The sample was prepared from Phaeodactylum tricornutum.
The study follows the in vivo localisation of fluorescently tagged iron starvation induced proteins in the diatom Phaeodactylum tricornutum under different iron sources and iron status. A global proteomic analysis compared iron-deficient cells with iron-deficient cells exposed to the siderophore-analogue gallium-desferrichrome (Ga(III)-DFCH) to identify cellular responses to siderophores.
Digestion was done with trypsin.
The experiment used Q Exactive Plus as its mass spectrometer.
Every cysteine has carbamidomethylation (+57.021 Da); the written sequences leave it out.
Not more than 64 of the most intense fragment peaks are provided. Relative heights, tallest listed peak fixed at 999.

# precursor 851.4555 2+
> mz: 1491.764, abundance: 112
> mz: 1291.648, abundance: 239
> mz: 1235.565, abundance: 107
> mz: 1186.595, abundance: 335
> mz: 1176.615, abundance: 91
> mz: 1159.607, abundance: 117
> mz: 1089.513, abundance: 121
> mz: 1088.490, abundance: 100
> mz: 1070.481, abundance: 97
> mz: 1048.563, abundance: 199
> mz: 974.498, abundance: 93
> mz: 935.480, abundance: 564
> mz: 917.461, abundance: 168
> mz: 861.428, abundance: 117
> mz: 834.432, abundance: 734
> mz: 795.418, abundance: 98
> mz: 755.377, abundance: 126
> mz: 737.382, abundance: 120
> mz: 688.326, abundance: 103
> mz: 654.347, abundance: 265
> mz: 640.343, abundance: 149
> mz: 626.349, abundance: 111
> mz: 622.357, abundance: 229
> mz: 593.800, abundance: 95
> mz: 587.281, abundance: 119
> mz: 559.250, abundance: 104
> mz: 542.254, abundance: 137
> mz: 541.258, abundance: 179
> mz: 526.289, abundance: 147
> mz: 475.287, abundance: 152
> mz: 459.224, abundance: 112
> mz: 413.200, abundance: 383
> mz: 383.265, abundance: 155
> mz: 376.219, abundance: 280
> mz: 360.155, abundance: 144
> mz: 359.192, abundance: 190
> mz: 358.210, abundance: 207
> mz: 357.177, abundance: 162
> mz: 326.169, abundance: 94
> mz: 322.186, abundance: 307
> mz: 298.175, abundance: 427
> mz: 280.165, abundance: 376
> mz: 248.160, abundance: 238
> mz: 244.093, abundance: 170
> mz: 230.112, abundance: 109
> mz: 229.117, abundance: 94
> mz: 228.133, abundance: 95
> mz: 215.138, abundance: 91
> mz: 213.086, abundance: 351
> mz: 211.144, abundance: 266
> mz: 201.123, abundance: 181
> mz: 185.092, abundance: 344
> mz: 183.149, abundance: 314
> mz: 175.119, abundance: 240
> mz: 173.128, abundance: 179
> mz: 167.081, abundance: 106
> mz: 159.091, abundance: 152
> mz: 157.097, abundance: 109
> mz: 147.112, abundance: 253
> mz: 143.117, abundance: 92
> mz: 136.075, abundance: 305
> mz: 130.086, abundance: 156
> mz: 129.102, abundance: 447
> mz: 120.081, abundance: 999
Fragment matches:
ion	m/z
y1 +K	147.112
y2 +T	248.160
y3 +Q	376.219
y4 +V	475.287
y5 +F	622.357
y6 +D	737.382
y7 +P	834.432
y8 +T	935.480
y9 +I	1048.563
y10 +Q	1176.615
y11 +D	1291.648
y13 +SI	1491.764
b2 +LP	211.144
b3 +S	298.175
b5 +ID	526.289
b6 +Q	654.347
y1-H2O	129.102
y1-NH3	130.086
y3-H2O	358.210
y3-NH3	359.192
b3-H2O	280.165
a2	183.149
a6	626.349
int PS-CO	157.097
int PS-H2O	167.081
int SI-CO	173.128
int PS	185.092
int SI	201.123
int PD	213.086
int IT	215.138
int VQ	228.133
int ID	229.117
int QT	230.112
int DQ	244.093
int IDQ	357.177
int PDF	360.155
int PSID	413.200
int PDFV	459.224
int PSIDQ	541.258
int PDFVQ	587.281
int PDFVQT	688.326
Imm-F	120.081
Possible sequences:
1. LPSIDQITPDFVQTK (confidence 99%)
Modified residues: none
Calculated mass: 1700.8985 Da
Precursor error: -1.2 ppm
Intensity explained: 75%
Source protein: Uroporphyrinogen decarboxylase (hemE, B7GB77)
Protein positions: 111-125
Measured neutral mass: 1700.896 Da